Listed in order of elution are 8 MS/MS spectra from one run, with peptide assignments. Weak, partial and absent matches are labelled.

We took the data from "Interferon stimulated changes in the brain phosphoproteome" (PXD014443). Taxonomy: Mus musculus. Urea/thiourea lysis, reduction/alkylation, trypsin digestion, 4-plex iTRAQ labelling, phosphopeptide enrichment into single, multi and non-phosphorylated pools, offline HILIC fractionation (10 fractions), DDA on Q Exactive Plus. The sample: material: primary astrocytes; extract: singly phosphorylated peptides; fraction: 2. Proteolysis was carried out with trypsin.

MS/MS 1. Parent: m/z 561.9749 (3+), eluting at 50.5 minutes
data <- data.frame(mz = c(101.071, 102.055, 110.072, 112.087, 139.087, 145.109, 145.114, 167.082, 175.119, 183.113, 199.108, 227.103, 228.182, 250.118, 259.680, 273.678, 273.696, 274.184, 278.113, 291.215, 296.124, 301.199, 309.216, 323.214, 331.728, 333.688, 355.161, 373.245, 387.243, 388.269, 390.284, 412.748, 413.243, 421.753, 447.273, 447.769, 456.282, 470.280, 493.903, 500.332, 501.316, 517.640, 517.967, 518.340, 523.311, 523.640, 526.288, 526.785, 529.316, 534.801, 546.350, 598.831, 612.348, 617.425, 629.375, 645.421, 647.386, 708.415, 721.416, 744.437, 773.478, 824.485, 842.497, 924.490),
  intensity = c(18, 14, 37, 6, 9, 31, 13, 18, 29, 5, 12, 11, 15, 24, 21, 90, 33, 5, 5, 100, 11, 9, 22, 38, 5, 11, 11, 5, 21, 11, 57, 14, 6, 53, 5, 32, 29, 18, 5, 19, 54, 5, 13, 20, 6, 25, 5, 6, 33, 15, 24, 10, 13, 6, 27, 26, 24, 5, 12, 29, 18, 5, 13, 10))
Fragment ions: y1 +K(+144.10) at 291.215, y2 +V at 390.284, y3 +Q at 518.340, y4 +E at 647.386, y5 +P at 744.437, b2 +(+144.10)-K(+144.10)E at 546.350, b2²⁺ at 273.678, b3 +V at 645.421, b3²⁺ at 323.214, b4 +Q at 773.478, b4²⁺ at 387.243, y3-H2O at 500.332, y3-NH3 at 501.316, y4-H2O at 629.375, b5-H3PO4 at 842.497, b5-H3PO4²⁺ at 421.753, b6-H3PO4²⁺ at 470.280, b7-H3PO4²⁺ at 534.801, b8-H3PO4²⁺ at 598.831, a3 at 617.425, precursor-H3PO4³⁺ at 529.316, PE-CO internal at 199.108, PE internal at 227.103, PEQ internal at 355.161, immonium Q at 101.071, immonium E at 102.055, tag ion at 145.109
Peptide call: (+144.10)-K(+144.10)EVQS(+79.97)PEQVK(+144.10)
Posterior probability: 99%

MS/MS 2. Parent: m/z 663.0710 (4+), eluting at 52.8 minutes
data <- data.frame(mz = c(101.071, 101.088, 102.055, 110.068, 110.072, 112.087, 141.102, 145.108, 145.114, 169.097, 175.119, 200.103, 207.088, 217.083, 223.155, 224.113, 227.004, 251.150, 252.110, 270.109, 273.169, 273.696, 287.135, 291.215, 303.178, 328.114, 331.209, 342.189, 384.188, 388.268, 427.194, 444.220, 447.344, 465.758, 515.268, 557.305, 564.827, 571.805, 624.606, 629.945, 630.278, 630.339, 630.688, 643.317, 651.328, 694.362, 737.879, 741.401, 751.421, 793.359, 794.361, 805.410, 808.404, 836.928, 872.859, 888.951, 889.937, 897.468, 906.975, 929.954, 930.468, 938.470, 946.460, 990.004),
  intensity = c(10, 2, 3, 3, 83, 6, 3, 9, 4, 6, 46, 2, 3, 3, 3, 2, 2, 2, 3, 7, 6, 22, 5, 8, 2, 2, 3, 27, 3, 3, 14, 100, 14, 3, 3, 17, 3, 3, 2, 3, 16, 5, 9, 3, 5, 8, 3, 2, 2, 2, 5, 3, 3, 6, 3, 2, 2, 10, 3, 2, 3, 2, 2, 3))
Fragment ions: y1 +R at 175.119, y4 +PGD at 444.220, y5 +I at 557.305, y6 +H at 694.362, y7 +N at 808.404, b1 +(+144.10)-Q at 273.169, y4-NH3 at 427.194, b2-H3PO4 at 342.189, b6-H3PO4 at 751.421, b14-H3PO4²⁺ at 836.928, PA-CO internal at 141.102, PA internal at 169.097, QA internal at 200.103, HI-CO internal at 223.155, NH-CO internal at 224.113, HI internal at 251.150, NH internal at 252.110, PGD internal at 270.109, immonium Q at 101.071, immonium H at 110.072, immonium R-NH3 at 112.087, tag ion at 145.108
Peptide call: (+144.10)-QS(+79.97)PALQHRPM(+15.99)GQAQANHIPGDR
Posterior probability: 90%

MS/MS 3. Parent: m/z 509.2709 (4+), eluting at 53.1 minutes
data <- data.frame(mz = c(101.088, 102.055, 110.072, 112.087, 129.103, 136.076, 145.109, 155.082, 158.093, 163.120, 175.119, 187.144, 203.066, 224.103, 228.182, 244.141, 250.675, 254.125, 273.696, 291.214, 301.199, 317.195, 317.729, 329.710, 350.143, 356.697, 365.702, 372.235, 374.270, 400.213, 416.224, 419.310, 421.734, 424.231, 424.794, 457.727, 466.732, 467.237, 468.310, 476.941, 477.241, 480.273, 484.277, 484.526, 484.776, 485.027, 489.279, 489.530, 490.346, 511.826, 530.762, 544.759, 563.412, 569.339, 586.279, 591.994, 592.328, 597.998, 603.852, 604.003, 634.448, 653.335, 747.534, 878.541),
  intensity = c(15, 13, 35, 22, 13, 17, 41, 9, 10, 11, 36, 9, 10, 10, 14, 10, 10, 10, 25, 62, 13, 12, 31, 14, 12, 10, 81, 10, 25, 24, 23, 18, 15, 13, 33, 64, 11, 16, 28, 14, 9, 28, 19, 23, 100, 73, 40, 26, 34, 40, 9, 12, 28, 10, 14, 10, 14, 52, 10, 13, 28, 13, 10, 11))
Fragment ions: y1 +K(+144.10) at 291.214, y2 +K(+144.10) at 563.412, y3 +A at 634.448, y3²⁺ at 317.729, y4 +L at 747.534, y4²⁺ at 374.270, y5²⁺ +T at 424.794, y6²⁺ +S at 468.310, y7²⁺ +S at 511.826, y8²⁺ +D at 569.339, b2 +(+144.10)-LN at 372.235, b5²⁺ +RSD at 365.702, y2-NH3²⁺ at 273.696, y9-H3PO4²⁺ at 603.852, b5-H2O²⁺ at 356.697, b6-H3PO4²⁺ at 400.213, b7-H3PO4²⁺ at 457.727, b9-H3PO4²⁺ at 544.759, precursor-H3PO4⁴⁺ at 484.776, SD internal at 203.066, RS internal at 244.141, immonium R-NH3 at 112.087, tag ion at 145.109, precursor-H3PO4⁴⁺ 13C at 485.027
Peptide call: (+144.10)-LNRSDS(+79.97)DSSTLAK(+144.10)K(+144.10)
Posterior probability: 80%
Alternative assignments: (+144.10)-LNRS(+79.97)DSDSSTLAK(+144.10)K(+144.10) (confidence 15%)

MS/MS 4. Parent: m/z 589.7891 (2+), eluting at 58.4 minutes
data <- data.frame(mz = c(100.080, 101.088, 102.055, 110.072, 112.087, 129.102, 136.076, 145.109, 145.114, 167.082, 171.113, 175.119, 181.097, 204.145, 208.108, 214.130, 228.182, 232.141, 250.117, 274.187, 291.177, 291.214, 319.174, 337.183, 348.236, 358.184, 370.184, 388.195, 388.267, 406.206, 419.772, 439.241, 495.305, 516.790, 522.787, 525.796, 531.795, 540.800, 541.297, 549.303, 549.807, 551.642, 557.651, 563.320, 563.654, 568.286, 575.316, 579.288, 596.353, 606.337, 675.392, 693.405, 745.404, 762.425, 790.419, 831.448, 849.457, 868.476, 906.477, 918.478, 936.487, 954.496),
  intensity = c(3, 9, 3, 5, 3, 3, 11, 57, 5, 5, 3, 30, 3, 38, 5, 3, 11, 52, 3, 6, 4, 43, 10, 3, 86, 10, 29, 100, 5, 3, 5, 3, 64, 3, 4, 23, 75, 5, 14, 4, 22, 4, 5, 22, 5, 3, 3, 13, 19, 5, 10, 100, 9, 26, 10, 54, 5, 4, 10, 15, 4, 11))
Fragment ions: y1 +K(+144.10) at 291.214, y2 +G at 348.236, y3 +F at 495.305, y4 +T at 596.353, y5 +P at 693.405, b1 +(+144.10)-S at 232.141, b2 +S at 319.174, y1-NH3 at 274.187, y5-H2O at 675.392, y6-H3PO4 at 762.425, y7-H3PO4 at 849.457, b3-H3PO4 at 388.195, a1 at 204.145, a2 at 291.177, precursor-H3PO4²⁺ at 540.800, tag ion at 145.109
Peptide call: (+144.10)-SSS(+79.97)PTFGK(+144.10)
Posterior probability: 99%

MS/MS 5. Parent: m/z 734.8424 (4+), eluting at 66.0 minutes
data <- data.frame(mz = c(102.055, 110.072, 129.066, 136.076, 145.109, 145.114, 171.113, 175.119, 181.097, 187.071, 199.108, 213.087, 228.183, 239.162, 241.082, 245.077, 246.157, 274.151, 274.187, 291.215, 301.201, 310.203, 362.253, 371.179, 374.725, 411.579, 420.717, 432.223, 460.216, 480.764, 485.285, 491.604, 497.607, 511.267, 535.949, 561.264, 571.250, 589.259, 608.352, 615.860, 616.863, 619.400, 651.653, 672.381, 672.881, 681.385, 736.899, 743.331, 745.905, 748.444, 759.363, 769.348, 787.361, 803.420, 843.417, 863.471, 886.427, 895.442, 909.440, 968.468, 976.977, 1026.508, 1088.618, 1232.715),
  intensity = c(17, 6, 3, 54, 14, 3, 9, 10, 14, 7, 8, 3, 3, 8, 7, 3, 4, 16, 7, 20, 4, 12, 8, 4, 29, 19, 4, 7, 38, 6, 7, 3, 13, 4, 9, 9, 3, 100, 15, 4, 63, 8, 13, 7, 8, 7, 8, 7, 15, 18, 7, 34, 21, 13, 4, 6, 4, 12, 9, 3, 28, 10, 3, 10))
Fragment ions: y1 +K(+144.10) at 291.215, y4 +TAR at 619.400, y4²⁺ at 310.203, y5 +E at 748.444, y5²⁺ at 374.725, y6 +D at 863.471, y8 +PK(+144.10) at 1232.715, y8²⁺ at 616.863, y8³⁺ at 411.579, y9²⁺ +E at 681.385, y10²⁺ +E at 745.905, y10³⁺ at 497.607, y11²⁺ +D at 803.420, y11³⁺ at 535.949, b1 +(+144.10)-E at 274.151, b3 +GE at 460.216, b4 +E at 589.259, b6 +PT at 787.361, b7 +V at 886.427, y1-NH3 at 274.187, y4-H2O²⁺ at 301.201, y8-NH3²⁺ at 608.352, y9-H2O²⁺ at 672.381, y10-H2O²⁺ at 736.899, y13-H3PO4²⁺ at 895.442, y14-H3PO4²⁺ at 976.977, y15-H3PO4²⁺ at 1026.508, b4-H2O at 571.250, b6-H2O at 769.348, a1 at 246.157, a3 at 432.223, a4 at 561.264, a6 at 759.363, PT-CO internal at 171.113, PT-H2O internal at 181.097, GE internal at 187.071, PT internal at 199.108, DE internal at 245.077, PK(+144.10)D internal at 485.285, immonium E at 102.055, immonium Y at 136.076, tag ion at 145.109, y9-H2O²⁺ 13C at 672.881
Peptide call: (+144.10)-EGEEPTVYS(+79.97)DDEEPK(+144.10)DETARK(+144.10)
Posterior probability: 99%

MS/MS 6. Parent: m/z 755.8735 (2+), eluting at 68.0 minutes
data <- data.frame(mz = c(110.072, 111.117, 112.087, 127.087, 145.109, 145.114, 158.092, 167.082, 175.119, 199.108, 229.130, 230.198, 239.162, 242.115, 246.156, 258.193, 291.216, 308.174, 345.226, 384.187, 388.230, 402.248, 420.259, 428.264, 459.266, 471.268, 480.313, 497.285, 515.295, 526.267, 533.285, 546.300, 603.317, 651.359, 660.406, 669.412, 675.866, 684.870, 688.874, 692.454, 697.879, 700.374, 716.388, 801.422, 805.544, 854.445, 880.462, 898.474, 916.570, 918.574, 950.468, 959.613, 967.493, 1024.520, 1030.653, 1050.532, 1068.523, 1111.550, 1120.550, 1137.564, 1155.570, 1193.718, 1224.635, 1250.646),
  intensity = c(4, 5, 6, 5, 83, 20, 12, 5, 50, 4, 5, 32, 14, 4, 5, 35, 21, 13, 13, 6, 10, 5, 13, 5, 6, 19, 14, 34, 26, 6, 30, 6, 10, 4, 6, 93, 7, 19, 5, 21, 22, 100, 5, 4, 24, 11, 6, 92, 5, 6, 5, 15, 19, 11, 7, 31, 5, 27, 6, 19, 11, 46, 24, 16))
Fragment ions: y1 +R at 175.119, y2 +A at 246.156, y4 +AA at 388.230, y5 +A at 459.266, y6 +S at 546.300, y7 +G at 603.317, y8 +P at 700.374, y9 +T at 801.422, y10 +P at 898.474, b1 +(+144.10)-L at 258.193, b2 +S at 345.226, y1-NH3 at 158.092, y2-NH3 at 229.130, y10-H2O at 880.462, y11-H3PO4 at 967.493, y13-H3PO4 at 1155.570, b3-H2O at 428.264, b4-H3PO4 at 515.295, a1 at 230.198, PGS internal at 242.115, PGSAA internal at 384.187, immonium R-NH3 at 112.087, tag ion at 145.109
Peptide call: (+144.10)-LSTS(+79.97)PTPGSAAAAR
Posterior probability: 98%

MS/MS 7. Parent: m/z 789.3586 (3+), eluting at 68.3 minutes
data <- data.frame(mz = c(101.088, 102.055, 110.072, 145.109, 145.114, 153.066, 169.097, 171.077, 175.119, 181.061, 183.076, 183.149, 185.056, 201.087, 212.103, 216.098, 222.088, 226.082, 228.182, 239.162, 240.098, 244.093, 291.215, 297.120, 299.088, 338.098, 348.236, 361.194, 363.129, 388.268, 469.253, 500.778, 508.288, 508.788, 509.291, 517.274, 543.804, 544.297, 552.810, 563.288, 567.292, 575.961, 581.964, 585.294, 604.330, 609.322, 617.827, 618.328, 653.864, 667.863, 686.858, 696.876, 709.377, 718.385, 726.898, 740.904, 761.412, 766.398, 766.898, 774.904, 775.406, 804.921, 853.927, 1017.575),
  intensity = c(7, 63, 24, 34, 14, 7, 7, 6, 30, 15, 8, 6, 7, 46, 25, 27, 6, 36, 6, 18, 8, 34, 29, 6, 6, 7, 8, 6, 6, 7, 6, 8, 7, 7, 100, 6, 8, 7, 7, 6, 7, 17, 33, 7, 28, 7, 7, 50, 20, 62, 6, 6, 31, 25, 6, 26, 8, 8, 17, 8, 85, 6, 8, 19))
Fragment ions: b6 at 1017.575, b6²⁺ at 509.291, b7²⁺ +S at 552.810, b8²⁺ +M at 618.328, b9²⁺ +V at 667.863, b10²⁺ +T at 718.385, b11²⁺ +N at 775.406, y2-H2O at 201.087, b6-NH3²⁺ at 500.778, b7-H2O²⁺ at 543.804, b7-NH3²⁺ at 544.297, b8-H2O²⁺ at 609.322, b10-H2O²⁺ at 709.377, b11-H2O²⁺ at 766.398, b11-NH3²⁺ at 766.898, TN internal at 216.098, EN-H2O internal at 226.082, EN internal at 244.093, immonium E at 102.055, tag ion at 145.109
Peptide call: (+144.10)-MTRK(+144.10)PDSMVTNSS(+79.97)TENEA
Posterior probability: 40%
Alternative assignments: (+144.10)-MTRK(+144.10)PDSMVTNSST(+79.97)ENEA (confidence 30%); (+144.10)-MTRK(+144.10)PDSMVTNS(+79.97)STENEA (confidence 15%)

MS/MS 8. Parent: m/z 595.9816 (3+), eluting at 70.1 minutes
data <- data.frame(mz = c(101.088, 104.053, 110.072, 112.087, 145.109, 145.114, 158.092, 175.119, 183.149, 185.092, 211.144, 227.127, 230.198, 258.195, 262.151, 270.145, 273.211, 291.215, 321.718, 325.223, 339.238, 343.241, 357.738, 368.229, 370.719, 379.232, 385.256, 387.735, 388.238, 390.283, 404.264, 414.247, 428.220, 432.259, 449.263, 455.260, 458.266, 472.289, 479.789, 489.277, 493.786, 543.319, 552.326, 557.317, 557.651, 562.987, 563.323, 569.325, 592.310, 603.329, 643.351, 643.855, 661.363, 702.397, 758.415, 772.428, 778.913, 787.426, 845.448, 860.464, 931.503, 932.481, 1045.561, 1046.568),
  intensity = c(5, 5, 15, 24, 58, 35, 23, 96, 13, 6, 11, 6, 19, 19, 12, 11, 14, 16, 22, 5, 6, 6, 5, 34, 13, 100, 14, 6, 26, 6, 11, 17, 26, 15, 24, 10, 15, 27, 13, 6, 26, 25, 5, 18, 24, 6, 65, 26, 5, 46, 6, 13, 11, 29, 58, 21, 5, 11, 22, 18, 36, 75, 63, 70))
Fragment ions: y1 +R at 175.119, y3 +PL at 385.256, y4 +S at 472.289, y5 +M at 603.329, y6 +V at 702.397, y8 +SA at 860.464, y9 +A at 931.503, b4²⁺ at 428.220, b8²⁺ at 592.310, y1-NH3 at 158.092, y3-NH3 at 368.229, y4-NH3 at 455.260, b3-H3PO4²⁺ at 321.718, b4-H3PO4²⁺ at 379.232, b6-H3PO4²⁺ at 458.266, b7-H3PO4²⁺ at 493.786, b8-H3PO4²⁺ at 543.319, precursor-H3PO4³⁺ at 563.323, PL-CO internal at 183.149, SP internal at 185.092, PL internal at 211.144, immonium M at 104.053, immonium R-NH3 at 112.087, tag ion at 145.109
Peptide call: (+144.10)-RK(+144.10)S(+79.97)DASAVMSPLR
Posterior probability: 99%